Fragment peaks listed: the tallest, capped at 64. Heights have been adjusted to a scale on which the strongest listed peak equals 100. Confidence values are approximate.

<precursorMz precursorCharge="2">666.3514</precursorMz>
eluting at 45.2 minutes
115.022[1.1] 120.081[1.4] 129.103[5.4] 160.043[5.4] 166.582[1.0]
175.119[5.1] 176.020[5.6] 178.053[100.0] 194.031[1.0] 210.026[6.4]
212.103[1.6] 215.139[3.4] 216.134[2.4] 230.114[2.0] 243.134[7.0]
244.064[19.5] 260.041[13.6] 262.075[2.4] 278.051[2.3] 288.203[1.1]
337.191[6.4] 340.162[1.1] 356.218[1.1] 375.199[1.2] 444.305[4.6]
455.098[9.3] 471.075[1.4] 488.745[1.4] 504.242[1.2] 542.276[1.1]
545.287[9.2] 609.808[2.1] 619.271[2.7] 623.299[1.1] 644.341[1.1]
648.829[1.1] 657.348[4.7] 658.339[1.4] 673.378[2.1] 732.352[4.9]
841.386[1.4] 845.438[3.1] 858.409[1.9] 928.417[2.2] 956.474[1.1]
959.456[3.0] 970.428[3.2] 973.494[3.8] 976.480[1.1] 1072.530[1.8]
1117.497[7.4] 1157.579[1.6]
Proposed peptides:
1) LELTSDNDRLR, 0.99
Precursor mass error: +3.1 ppm | Bond coverage: 7 of 10 | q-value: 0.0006 | Measured neutral mass: 1330.688 Da | Specificity: one end was not made by the enzyme
Peak identities:
m/z 545.29: y9++
m/z 243.13: b2+
m/z 337.19: y5++
m/z 175.12: y1+
m/z 657.35: precursor-H2O++
m/z 444.31: y3+
m/z 215.14: a2+
m/z 959.46: y8-NH3+
m/z 673.38: y5+
m/z 609.81: y10++
m/z 858.41: y7-NH3+
m/z 1072.53: y9-NH3+
m/z 1157.58: b10+
m/z 488.75: y8++
m/z 976.48: y8+
m/z 356.22: b3+
m/z 288.20: y2+

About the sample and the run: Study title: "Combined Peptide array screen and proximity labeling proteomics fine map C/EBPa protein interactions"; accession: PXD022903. The sample comes from Homo sapiens. Sample conditions: strain: NB4; material: cells; extract: neutravidin pulldown of biotinylated proteins; method: BioID, label-free DDA, Q Exactive HF-X. The proteins were cleaved with trypsin. Fragmentation used: HCD.